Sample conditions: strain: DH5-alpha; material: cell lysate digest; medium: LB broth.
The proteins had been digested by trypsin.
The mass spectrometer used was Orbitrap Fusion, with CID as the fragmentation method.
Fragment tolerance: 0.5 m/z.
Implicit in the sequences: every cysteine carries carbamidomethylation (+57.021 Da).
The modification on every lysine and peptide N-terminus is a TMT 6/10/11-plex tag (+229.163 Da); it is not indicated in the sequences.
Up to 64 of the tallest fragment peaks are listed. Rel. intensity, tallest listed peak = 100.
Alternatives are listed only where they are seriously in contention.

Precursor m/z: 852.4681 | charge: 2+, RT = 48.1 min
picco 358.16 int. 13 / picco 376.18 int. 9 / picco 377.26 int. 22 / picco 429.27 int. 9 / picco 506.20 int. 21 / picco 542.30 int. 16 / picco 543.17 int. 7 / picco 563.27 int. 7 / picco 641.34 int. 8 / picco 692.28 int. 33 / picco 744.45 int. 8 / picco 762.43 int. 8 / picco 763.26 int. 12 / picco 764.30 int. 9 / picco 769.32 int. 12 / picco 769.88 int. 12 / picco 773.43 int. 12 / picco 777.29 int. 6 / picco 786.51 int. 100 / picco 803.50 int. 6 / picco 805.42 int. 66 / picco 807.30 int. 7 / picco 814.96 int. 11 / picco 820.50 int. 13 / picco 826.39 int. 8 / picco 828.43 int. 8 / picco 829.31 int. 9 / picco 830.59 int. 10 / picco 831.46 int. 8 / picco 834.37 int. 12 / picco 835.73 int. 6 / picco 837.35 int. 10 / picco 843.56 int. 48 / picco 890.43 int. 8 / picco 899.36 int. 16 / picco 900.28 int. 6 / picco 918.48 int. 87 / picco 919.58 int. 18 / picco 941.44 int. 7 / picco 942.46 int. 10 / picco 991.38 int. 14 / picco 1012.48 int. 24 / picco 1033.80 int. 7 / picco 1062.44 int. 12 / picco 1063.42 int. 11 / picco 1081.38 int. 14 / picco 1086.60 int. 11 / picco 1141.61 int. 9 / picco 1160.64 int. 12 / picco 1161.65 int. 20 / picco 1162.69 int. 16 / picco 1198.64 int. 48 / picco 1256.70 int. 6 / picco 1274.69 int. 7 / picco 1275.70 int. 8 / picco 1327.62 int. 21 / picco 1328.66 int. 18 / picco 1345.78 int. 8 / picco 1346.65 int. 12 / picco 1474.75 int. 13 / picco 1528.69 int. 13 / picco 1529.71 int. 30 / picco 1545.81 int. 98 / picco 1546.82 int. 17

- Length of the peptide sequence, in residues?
  13 residues long.

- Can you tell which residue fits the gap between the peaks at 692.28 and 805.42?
  Delta = 113.14; match: leucine or isoleucine (L/I) (residue mass 113.08).

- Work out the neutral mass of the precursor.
  The value is 1702.922 Da, the product of (m/z − 1.00728) and 2.

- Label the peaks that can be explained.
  {"y7": 786.51, "y8": 899.36, "y9": 1012.48, "y10": 1141.61, "y11": 1198.64, "y12": 1327.62, "b1": 377.26, "b2": 506.20, "b3": 563.27, "b4": 692.28, "b5": 805.42, "b6": 918.48, "b8": 1086.60, "b12": 1529.71, "y7-NH3": 769.32, "a5": 777.29, "a6": 890.43, "prec-H2O²⁺": 843.56, "y8 M+1": 900.28, "b6 M+1": 919.58, "y12 M+1": 1328.66}

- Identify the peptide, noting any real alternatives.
  FEGELIPASQIDR
Reliability: 99%
Alternatives: none found

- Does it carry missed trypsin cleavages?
  No, none.

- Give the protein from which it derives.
  Large ribosomal subunit protein uL10 (rplJ, P0A7J5), residues 113 to 125.

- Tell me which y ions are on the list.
  y7, y8, y9, y10, y11 and y12.

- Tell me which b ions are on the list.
  b1, b2, b3, b4, b5, b6, b8 and b12.